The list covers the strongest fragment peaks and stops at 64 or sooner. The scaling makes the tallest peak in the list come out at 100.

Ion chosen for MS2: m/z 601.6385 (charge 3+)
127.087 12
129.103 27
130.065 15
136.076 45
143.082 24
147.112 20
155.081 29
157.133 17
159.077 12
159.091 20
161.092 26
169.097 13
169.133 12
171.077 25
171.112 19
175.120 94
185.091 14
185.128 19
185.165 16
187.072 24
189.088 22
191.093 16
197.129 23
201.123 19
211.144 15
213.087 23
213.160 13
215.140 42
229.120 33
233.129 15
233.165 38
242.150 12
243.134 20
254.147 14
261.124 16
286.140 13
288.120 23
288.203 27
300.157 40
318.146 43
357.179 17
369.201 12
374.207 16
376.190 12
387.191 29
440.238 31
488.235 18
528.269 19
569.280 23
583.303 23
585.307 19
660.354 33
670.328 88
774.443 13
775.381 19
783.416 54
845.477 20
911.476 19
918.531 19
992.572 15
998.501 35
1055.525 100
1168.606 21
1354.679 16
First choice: STFIDALGSQLTEAGHR 99%
Mods: none; Molecular formula: C77H123N23O27; Intensity explained: 44%; Species: Streptomyces rimosus; Precursor neutral mass: 1801.894 Da; Stretches of unproven order: S1-T2, F3-I4, D5-A6, G15-H16
Fragment assignments: y(10) = 1055.525, y(1) = 175.120, y(6) = 670.328, y(7) = 783.416, b(3)-18 = 318.146, int. IDA = 300.157, y(9) = 998.501, y(4) = 440.238, a(2) = 161.092, b(2)-18 = 171.077, y(5) = 569.280, b(2) = 189.088, y(11) = 1168.606, y(10)^2 = 528.269, y(8) = 911.476, int. DALG = 357.179, y(13) = 1354.679, int. FID = 376.190, y(3) = 369.201, int. ALG = 242.150

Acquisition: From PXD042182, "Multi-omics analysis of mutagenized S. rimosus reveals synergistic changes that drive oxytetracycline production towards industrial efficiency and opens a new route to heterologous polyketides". The sample under study is from Streptomyces rimosus subsp. rimosus. Experimental condition: material: cells. Protein digestion was performed with trypsin. Measurements were performed with Q Exactive HF as the instrument. The software merged each recognised isotope cluster into one peak at charge 1.